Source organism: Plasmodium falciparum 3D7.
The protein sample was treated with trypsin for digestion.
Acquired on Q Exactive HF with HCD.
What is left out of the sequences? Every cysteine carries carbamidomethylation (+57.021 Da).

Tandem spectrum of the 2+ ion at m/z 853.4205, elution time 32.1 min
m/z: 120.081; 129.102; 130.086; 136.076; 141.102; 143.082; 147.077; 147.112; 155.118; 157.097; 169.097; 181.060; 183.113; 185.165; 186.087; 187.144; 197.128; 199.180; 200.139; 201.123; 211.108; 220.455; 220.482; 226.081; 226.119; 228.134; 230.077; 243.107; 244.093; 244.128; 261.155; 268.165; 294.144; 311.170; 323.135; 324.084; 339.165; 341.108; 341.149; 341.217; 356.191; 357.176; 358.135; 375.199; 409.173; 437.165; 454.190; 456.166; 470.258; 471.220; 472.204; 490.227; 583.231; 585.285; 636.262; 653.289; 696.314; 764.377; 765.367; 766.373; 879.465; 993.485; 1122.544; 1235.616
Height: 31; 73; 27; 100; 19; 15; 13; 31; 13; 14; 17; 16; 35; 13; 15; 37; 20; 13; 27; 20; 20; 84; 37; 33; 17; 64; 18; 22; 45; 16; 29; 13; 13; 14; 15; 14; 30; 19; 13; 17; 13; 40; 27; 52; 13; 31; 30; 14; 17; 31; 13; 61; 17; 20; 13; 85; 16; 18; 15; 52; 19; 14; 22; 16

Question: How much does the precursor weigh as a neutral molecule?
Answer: Computed: 1704.826 Da. Method: (m/z − 1.00728) × 2.

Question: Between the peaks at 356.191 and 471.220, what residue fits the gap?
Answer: gap=115.029; residue=aspartate (D); residue mass=115.027

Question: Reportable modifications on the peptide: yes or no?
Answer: No, there is none to report.

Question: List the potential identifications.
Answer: LNQDIENLLYDNNK
Reliability: very strong, 99%
Alternatives: nothing close

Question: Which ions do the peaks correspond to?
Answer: 129.102 y1-H2O, 130.086 y1-NH3, 136.076 imm. Y, 147.112 y1, 200.139 a2, 211.108 b2-NH3, 228.134 b2, 230.077 DN internal, 243.107 NQ internal, 244.093 QD internal, 244.128 y2-NH3, 261.155 y2, 339.165 b3-NH3, 341.217 NLL internal, 356.191 b3, 357.176 QDI internal, 358.135 NQD internal, 375.199 y3, 454.190 b4-NH3, 470.258 IENL internal, 471.220 b4, 472.204 DIEN internal, 490.227 y4, 636.262 y5-NH3, 653.289 y5, 696.314 b6-NH3, 766.373 y6, 879.465 y7, 993.485 y8, 1122.544 y9, 1235.616 y10

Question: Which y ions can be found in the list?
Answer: y1, y2, y3, y4, y5, y6, y7, y8, y9 and y10.

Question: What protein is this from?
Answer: Coatomer subunit gamma (PF3D7_1145100, Q8IHR6), residues 439 to 452.